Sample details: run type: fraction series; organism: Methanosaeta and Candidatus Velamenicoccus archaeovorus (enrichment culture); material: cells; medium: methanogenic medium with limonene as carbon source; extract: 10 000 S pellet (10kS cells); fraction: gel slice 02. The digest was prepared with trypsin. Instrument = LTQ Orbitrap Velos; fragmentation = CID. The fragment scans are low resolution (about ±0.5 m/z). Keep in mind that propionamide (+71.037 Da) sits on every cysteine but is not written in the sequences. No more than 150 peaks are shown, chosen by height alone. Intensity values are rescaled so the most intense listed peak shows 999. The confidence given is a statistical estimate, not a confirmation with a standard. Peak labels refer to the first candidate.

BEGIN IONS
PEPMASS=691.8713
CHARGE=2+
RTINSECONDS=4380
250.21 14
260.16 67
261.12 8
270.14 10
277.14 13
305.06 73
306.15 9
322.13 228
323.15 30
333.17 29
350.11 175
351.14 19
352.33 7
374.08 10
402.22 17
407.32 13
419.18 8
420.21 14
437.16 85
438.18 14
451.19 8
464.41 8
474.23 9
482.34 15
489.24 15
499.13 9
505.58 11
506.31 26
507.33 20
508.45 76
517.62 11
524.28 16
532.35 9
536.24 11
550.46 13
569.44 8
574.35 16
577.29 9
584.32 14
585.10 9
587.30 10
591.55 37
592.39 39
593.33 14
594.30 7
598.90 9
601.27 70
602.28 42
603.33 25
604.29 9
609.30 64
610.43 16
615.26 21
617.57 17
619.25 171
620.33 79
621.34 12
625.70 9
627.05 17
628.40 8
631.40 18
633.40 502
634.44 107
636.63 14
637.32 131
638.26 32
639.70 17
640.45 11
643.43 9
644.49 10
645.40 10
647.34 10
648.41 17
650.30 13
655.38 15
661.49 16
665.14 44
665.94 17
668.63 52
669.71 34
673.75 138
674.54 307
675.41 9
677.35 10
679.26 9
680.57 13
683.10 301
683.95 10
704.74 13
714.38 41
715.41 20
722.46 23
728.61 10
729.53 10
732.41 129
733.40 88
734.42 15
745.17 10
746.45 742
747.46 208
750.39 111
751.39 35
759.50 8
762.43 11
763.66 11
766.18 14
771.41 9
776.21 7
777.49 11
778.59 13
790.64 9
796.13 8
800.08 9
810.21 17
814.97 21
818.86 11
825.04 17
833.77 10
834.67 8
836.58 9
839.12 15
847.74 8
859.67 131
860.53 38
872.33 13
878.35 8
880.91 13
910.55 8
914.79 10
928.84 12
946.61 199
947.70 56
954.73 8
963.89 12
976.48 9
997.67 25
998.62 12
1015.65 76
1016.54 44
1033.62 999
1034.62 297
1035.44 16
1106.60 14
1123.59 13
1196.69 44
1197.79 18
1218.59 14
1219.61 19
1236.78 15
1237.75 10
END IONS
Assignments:
260.16,y2
322.13,a2
333.17,b2-17
350.11,b2
351.14,b2 M+1
437.16,b3
438.18,b3 M+1
506.31,b4-18
609.30,a5
619.25,b5-18
633.40,y5
634.44,y5 M+1
637.32,b5
638.26,b5 M+1
683.10,prec-18^2
722.46,a6
732.41,b6-18
746.45,y6
747.46,y6 M+1
750.39,b6
751.39,b6 M+1
859.67,y7
860.53,y7 M+1
946.61,y8
947.70,y8 M+1
1015.65,y9-18
1033.62,y9
1034.62,y9 M+1
1196.69,y10
1197.79,y10 M+1
Likeliest peptide: WYSSILPEFLK
Match probability: 0.99
Modifications: none | Elemental formula: C69H99N13O17 | Monoisotopic mass: 1381.7282 Da | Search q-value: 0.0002